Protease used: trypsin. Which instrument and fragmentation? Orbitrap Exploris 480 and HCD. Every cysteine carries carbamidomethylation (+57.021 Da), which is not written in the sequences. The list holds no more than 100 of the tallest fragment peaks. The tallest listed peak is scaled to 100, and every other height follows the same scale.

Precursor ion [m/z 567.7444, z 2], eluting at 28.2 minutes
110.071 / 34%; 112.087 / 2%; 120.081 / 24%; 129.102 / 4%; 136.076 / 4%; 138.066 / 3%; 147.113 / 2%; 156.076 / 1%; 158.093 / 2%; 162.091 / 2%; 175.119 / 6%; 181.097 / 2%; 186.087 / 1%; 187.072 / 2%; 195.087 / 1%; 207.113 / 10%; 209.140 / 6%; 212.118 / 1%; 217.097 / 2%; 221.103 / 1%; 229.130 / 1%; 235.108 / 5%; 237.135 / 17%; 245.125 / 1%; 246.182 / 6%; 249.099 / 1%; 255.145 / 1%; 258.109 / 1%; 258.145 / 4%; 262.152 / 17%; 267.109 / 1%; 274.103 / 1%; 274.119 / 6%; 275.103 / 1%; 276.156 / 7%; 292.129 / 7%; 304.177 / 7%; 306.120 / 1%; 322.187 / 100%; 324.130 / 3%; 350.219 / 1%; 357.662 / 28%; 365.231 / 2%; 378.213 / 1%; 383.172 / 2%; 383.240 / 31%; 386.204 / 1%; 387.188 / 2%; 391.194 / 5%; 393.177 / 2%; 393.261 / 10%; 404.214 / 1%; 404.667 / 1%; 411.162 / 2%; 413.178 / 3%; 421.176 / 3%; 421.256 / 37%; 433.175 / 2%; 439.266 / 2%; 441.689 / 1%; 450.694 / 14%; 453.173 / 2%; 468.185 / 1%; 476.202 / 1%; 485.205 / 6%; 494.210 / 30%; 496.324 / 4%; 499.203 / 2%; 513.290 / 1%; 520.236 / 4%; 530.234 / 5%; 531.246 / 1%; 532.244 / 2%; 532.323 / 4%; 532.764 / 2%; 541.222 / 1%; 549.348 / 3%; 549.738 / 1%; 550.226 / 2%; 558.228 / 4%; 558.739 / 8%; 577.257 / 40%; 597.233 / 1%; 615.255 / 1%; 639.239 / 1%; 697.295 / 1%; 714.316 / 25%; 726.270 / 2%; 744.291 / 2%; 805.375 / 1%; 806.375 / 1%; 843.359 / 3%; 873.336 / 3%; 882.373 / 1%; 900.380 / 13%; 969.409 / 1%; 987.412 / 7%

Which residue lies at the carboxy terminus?
Arginine (R).

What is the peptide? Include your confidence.
FSGEHGEESR (99%)

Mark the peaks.
110.071 imm H, 112.087 imm R-NH3, 120.081 imm F, 158.093 y1-NH3, 175.119 y1, 187.072 int(GE), 195.087 int(HG), 207.113 a2, 217.097 b2-H2O, 235.108 b2, 245.125 y2-NH3, 249.099 int(EH-H2O), 262.152 y2, 267.109 int(EH), 274.103 int(SGE), 274.119 b3-H2O, 292.129 b3, 306.120 int(GEH-H2O), 324.130 int(GEH), 357.662 y6²⁺, 391.194 y3, 393.177 a4, 411.162 int(SGEH), 413.178 y7-H2O²⁺, 421.176 b4, 441.689 y8-H2O²⁺, 450.694 y8²⁺, 453.173 int(EHGE), 485.205 y9-H2O²⁺, 494.210 y9²⁺, 520.236 y4, 530.234 a5, 558.228 b5, 558.739 parent-H2O²⁺, 577.257 y5, 615.255 b6, 697.295 y6-NH3, 714.316 y6, 744.291 b7, 843.359 y7, 873.336 b8, 882.373 y8-H2O, 900.380 y8, 969.409 y9-H2O, 987.412 y9

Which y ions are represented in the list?
y1, y2, y3, y4, y5, y6, y7, y8 and y9.